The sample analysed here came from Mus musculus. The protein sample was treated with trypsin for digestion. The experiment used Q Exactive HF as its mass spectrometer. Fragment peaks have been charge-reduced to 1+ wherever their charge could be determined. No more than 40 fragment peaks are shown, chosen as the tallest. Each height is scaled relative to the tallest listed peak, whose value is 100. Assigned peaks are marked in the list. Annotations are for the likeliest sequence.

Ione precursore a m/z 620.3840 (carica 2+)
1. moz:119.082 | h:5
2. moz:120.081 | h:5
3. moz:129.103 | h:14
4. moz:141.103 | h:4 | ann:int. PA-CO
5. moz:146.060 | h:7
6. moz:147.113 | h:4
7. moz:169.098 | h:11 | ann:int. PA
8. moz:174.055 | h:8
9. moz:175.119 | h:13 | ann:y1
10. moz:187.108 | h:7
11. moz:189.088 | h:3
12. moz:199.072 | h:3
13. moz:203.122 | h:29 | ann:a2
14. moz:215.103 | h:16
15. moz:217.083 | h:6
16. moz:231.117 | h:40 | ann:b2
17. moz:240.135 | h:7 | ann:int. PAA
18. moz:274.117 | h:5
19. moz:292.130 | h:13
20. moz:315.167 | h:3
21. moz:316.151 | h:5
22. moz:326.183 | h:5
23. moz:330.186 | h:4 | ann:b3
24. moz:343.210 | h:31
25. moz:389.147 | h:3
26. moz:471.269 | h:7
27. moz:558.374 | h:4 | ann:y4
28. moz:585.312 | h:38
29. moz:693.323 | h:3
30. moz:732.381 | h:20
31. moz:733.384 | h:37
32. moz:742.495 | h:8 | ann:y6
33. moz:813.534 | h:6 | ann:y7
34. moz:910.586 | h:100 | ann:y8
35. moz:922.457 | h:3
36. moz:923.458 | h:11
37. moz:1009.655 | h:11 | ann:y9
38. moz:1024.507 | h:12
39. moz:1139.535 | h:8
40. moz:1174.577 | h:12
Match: MVVPAALK[Carbamidomethyl]VVR
Conf.: more likely than not, 70%
Competing matches: anything else (less likely, 30%)